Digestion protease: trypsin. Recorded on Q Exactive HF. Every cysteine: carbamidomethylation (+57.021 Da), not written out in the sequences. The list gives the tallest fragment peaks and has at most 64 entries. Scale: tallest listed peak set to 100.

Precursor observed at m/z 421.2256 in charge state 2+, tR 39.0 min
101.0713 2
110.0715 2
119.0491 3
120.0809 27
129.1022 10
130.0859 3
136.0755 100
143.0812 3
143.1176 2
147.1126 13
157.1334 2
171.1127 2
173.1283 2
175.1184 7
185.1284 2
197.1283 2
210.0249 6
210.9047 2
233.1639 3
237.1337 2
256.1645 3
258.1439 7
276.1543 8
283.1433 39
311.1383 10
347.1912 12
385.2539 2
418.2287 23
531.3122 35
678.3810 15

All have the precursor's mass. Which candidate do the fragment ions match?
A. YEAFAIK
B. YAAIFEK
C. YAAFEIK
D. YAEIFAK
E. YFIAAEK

The answer is YFIAAEK, option E.

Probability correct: 0.99
Matched peaks:
120.0809	immonium F
129.1022	y1-H2O
130.0859	y1-NH3
136.0755	immonium Y
143.0812	AA internal
147.1126	y1
157.1334	IA-CO internal
185.1284	IA internal
256.1645	IAA internal
258.1439	y2-H2O
276.1543	y2
283.1433	a2
311.1383	b2
347.1912	y3
418.2287	y4
531.3122	y5
678.3810	y6